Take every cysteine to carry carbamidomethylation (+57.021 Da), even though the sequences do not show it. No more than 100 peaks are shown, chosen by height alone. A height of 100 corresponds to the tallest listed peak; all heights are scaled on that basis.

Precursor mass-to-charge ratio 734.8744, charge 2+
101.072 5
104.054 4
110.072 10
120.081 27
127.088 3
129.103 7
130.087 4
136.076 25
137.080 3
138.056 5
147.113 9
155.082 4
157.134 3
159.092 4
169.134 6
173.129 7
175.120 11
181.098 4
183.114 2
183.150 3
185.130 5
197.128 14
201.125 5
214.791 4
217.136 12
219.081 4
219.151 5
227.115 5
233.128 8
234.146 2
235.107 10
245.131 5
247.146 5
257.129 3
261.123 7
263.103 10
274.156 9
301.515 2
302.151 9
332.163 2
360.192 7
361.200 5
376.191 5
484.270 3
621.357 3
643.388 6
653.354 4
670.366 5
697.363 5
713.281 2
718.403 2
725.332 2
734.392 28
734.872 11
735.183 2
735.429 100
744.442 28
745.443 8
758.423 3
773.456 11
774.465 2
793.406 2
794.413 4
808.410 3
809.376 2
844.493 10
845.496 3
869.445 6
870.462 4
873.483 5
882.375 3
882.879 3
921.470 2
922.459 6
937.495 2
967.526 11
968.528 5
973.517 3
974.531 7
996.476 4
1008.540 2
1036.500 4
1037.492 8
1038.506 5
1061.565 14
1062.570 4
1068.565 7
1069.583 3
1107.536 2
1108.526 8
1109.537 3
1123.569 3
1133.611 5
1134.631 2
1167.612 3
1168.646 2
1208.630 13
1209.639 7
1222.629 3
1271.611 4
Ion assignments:
mz,ion
120.081,imm. F
136.076,imm. Y
137.080,imm. Y 13C
175.120,y1
233.128,a2
261.123,b2
332.163,internal PFS
360.192,internal PVY
653.354,y11(2+)
744.442,y6
745.443,y6 13C
873.483,y7
974.531,y8
1061.565,y9
1062.570,y9 13C
1208.630,y10
1209.639,y10 13C
Peptide matches:
  YPFSTQ(+0.98)PPVYLR (confident)
PTMs: deamidation on Q6
Chemical formula: C71H101N15O19
Calculated monoisotopic mass: 1467.7398 Da
Source protein: Lipase maturation factor 2 (LMF2, Q5ZKZ9)
Residues: 541-552
Species: Gallus gallus

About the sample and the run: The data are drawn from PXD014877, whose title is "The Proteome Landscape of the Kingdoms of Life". The proteins were cleaved with trypsin. These are HCD spectra acquired on Q Exactive.